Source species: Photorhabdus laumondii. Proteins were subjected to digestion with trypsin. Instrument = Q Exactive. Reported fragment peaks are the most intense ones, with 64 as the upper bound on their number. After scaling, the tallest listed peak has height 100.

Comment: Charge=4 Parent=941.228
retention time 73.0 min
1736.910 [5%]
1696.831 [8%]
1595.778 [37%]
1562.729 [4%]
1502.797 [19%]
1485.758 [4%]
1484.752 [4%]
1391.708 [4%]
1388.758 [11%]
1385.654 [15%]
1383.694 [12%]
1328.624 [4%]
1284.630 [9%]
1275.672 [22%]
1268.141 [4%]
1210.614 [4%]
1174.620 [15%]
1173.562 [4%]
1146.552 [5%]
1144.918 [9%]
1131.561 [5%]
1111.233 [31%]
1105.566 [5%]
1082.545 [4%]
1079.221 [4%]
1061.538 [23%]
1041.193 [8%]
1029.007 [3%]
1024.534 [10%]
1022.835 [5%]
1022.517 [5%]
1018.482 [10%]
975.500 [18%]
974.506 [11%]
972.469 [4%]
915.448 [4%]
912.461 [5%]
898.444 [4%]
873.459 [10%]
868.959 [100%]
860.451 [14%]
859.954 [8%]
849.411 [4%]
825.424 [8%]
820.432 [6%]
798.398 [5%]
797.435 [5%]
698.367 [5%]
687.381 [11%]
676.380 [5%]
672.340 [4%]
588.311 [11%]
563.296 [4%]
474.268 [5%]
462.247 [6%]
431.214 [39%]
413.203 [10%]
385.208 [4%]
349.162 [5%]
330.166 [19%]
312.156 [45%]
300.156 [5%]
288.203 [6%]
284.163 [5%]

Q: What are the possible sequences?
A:
1. DTLTPIGPWFVDKEDVPDPHNLTLSTWVNGELR | 99%

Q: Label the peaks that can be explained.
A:
| m/z | ion |
|---|---|
| 288.203 | y2 |
| 300.156 | GEL internal |
| 312.156 | b3-H2O |
| 330.166 | b3 |
| 349.162 | PHN internal |
| 413.203 | b4-H2O |
| 431.214 | b4 |
| 462.247 | PHNL internal |
| 474.268 | y4 |
| 563.296 | PHNLT internal |
| 588.311 | y5 |
| 676.380 | PHNLTL internal |
| 687.381 | y6 |
| 698.367 | b7 |
| 820.432 | y14^2 |
| 849.411 | b15-NH3^2 |
| 859.954 | y15-H2O^2 |
| 860.451 | y15-NH3^2 |
| 868.959 | y15^2 |
| 873.459 | y7 |
| 898.444 | b16-H2O^2 |
| 912.461 | y32^4 |
| 974.506 | y8 |
| 1024.534 | y18^2 |
| 1041.193 | y27^3 |
| 1061.538 | y9 |
| 1111.233 | y29^3 |
| 1144.918 | y30^3 |
| 1174.620 | y10 |
| 1210.614 | y21^2 |
| 1275.672 | y11 |
| 1388.758 | y12 |
| 1502.797 | y13 |
| 1696.831 | b15-H2O |
| 1736.910 | y15 |